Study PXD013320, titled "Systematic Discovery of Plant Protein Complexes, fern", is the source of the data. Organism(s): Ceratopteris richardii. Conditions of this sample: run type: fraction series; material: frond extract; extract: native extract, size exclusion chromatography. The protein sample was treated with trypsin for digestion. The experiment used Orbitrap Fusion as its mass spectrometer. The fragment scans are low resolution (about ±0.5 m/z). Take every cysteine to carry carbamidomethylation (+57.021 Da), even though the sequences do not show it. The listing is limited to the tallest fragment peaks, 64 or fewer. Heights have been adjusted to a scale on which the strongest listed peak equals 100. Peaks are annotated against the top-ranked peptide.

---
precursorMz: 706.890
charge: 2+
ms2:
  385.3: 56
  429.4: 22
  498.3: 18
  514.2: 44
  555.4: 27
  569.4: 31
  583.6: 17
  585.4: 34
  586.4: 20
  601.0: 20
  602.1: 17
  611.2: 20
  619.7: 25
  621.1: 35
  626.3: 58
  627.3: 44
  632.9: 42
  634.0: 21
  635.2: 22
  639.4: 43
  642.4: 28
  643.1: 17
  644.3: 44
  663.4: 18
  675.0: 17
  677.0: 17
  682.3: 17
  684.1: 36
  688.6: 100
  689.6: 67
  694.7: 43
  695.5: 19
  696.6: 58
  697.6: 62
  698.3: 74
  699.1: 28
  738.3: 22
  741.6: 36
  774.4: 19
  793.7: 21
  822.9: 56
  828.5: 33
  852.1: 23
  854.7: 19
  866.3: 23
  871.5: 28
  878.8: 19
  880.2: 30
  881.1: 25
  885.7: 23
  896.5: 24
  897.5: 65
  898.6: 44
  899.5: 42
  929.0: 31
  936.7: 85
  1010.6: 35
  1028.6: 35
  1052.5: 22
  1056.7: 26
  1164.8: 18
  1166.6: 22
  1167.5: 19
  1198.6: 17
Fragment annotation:
ion	m/z
y(3)	385.3
y(4)	514.2
y(5)	585.4
y(8)	897.5
y(11)	1198.6
b(6)	644.3
b(8)	828.5
b(10)	1028.6
b(5)-H2O	498.3
b(6)-H2O	626.3
b(10)-H2O	1010.6
a(9)	871.5
parent-H2O^2	697.6
y(8) iso1	898.6
Putative IDs:
- LTDSVQALAEPLR, 99%
Elemental formula: C61H105N17O21 | Calculated monoisotopic mass: 1411.7671 Da | Backbone bonds with an ion: 6 of 12 | Source protein: Cytochrome b561 and DOMON domain-containing protein (KP509_05G084200, A0A8T2V0B1) | Order not fixed by the main ion series: L1-T2, D3-V5, A7-L8, P11-R13